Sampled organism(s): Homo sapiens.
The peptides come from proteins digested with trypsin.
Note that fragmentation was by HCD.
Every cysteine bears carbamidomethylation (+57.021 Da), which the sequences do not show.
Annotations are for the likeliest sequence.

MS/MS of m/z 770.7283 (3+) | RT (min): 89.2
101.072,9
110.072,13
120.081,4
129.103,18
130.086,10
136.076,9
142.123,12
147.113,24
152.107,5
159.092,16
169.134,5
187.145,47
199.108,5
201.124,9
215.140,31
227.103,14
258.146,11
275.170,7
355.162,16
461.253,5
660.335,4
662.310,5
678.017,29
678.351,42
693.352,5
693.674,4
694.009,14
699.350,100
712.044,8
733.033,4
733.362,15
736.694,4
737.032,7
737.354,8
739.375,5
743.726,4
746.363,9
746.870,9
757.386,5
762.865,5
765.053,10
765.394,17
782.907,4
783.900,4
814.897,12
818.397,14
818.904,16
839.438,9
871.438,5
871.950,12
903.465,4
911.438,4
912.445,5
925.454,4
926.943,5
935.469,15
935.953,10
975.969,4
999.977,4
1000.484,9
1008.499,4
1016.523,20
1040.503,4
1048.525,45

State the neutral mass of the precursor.
2309.163 Da, where the mass equals 3 times (m/z − 1.00728).

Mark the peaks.
147.113 = y1 +K, 275.170 = y2 +Q, 461.253 = y3 +W, 660.335 = y5 +AQ, 746.363 = y12++, 814.897 = y13++ +H, 871.438 = y14++ +L, 935.469 = y15++ +Q, 999.977 = y16++ +E, 1048.525 = y17++ +P, 699.350 = y17+++, 733.033 = y18+++ +T, 215.140 = b2 +LT, 925.454 = b16++, 129.103 = y1-H2O, 130.086 = y1-NH3, 258.146 = y2-NH3, 737.354 = y12-H2O++, 839.438 = y14-CH4SO++, 903.465 = y15-CH4SO++, 926.943 = y15-NH3++, 1016.523 = y17-CH4SO++, 187.145 = a2, 765.053 = precursor-NH3+++, 355.162 = PEQ internal, 101.072 = imm(Q), 110.072 = imm(H), 159.092 = imm(W), 746.870 = y12++ 13C, 765.394 = precursor-NH3+++ 13C, 1000.484 = y16++ 13C

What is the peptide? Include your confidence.
- LTPEQLHSM(ox)RQAELAQWQK [almost certain, 99%]